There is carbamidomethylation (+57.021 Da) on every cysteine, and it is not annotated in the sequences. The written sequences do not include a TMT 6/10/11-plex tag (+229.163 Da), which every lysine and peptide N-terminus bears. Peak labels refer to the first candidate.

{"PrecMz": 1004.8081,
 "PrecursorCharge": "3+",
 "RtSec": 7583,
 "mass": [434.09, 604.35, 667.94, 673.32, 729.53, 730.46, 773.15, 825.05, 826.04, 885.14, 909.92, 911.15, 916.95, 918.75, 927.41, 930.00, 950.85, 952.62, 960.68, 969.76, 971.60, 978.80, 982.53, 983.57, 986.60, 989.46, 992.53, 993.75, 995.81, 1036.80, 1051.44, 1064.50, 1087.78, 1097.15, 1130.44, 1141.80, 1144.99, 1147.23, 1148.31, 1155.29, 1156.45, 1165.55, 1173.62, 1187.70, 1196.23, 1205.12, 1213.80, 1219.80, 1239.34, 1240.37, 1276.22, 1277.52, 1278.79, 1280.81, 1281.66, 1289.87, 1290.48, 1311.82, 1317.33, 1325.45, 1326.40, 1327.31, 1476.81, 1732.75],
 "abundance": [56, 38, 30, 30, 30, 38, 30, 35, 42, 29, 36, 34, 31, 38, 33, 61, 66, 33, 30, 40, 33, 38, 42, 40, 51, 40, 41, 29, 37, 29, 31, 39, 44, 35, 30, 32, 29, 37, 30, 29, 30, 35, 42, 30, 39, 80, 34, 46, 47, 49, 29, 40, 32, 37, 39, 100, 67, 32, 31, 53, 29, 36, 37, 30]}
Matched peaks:
- y(4), 434.09
- y(6), 604.35
- y(10), 1051.44
- y(12), 1277.52
- y(13)++, 667.94
- y(22)++, 1141.80
- b(14), 1476.81
- b(18)++, 916.95
- b(22)++, 1155.29
- b(23)++, 1205.12
- b(24)++, 1240.37
- b(25)++, 1289.87
- b(26)++, 1325.45
- b(15)-H2O++, 773.15
- b(23)-H2O++, 1196.23
Call: GAGAASSTDSLDTLSN(deam)GPEGCMVAVATSR (confidence 50%)

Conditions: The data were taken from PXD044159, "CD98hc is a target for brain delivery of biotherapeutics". Organism(s): Homo sapiens. Brain capillaries lysed in DDM buffer, sonicated, reduced/alkylated, TCA-precipitated, LysC/trypsin digested, TMT 10-plex labelled, pooled, high-pH reversed-phase fractionated into 8 fractions; LC-MS2/MS3 on Orbitrap Fusion. Enzyme used for proteolysis: trypsin. Mass spectrometer: Orbitrap Fusion. Fragmentation method: CID. Fragment tolerance: 0.5 m/z.